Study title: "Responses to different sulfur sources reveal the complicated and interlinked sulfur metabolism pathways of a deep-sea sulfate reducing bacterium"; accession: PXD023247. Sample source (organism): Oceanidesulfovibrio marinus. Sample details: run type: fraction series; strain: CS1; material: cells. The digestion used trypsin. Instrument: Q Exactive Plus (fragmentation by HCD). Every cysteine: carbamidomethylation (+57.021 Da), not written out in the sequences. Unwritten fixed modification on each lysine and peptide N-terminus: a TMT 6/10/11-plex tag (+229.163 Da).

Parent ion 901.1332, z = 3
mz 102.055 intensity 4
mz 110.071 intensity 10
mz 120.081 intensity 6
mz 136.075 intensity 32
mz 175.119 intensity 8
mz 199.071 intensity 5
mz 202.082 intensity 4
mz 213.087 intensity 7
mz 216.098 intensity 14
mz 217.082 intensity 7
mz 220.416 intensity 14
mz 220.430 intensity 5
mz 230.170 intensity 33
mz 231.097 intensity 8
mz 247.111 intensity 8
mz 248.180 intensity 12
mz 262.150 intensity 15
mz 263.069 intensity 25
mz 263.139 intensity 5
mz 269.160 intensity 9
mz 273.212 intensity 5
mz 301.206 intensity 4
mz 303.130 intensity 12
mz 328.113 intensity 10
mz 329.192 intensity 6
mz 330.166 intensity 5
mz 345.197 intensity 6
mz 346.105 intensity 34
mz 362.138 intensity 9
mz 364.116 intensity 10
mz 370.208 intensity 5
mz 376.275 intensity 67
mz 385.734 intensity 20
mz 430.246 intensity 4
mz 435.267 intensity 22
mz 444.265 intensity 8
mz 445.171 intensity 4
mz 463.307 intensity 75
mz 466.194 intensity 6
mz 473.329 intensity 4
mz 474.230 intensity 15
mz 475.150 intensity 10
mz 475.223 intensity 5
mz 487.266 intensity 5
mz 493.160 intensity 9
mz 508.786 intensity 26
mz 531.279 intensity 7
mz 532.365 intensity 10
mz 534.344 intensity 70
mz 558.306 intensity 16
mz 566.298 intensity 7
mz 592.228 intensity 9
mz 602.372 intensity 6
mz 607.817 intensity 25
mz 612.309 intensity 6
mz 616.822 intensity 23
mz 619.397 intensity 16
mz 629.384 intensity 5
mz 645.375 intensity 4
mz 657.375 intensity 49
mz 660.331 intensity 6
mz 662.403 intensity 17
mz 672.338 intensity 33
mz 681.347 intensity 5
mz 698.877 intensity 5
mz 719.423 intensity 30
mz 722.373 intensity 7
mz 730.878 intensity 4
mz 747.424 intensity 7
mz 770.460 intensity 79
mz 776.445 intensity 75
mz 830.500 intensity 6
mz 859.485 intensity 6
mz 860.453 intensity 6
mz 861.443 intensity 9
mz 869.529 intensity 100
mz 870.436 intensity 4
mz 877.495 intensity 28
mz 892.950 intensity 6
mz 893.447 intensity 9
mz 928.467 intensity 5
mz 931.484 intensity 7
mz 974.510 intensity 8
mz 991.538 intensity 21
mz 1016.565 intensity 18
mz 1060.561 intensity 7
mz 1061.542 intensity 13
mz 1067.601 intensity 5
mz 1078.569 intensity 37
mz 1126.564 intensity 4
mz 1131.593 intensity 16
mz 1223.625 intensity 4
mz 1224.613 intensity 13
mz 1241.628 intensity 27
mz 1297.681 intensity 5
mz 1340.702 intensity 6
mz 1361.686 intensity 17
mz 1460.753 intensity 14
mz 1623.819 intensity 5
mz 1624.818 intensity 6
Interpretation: DVNVLVM(+15.99)DTEVYSNTGGQASK (99%)
Modified residues: oxidation on M7 | Theoretical neutral mass: 2700.3682 Da | Protein: Pyruvate:ferredoxin oxidoreductase (nifJ, A0ABX6NC80) | Residues: 987-1007
Explained peaks: y1 at 376.275; y2 at 463.307; y3 at 534.344; y4 at 662.403; y5 at 719.423; y6 at 776.445; y7 at 877.495; y8 at 991.538; y9 at 1078.569; y10 at 1241.628; y11 at 1340.702; b1 at 345.197; b2 at 444.265; b3 at 558.306; b4 at 657.375; b5 at 770.460; b6 at 869.529; b7 at 1016.565; b8 at 1131.593; b10 at 1361.686; b11 at 1460.753; b12 at 1623.819; y4-NH3 at 645.375; y7-H2O at 859.485; y7-H2O(2+) at 430.246; y8-NH3 at 974.510; y8-H2O(2+) at 487.266; y9-H2O at 1060.561; y9-NH3 at 1061.542; y9-NH3(2+) at 531.279; y10-H2O at 1223.625; y10-NH3 at 1224.613; y10-H2O(2+) at 612.309; b10-CH4SO at 1297.681; a4 at 629.384; internal-DT-H2O at 199.071; internal-SN at 202.082; internal-TE-H2O at 213.087; internal-NT at 216.098; internal-DT at 217.082; internal-TE at 231.097; internal-VM(+15.99) at 247.111; internal-M(+15.99)D at 263.069; internal-VY at 263.139; internal-SNT at 303.130; internal-TEV at 330.166; internal-M(+15.99)DT-H2O at 346.105; internal-VM(+15.99)D at 362.138; internal-M(+15.99)DT at 364.116; internal-YSNT at 466.194; internal-LVM(+15.99)D at 475.223; internal-M(+15.99)DTE at 493.160; immonium E at 102.055; immonium Y at 136.075; whole tag at 230.170; b12 13C at 1624.818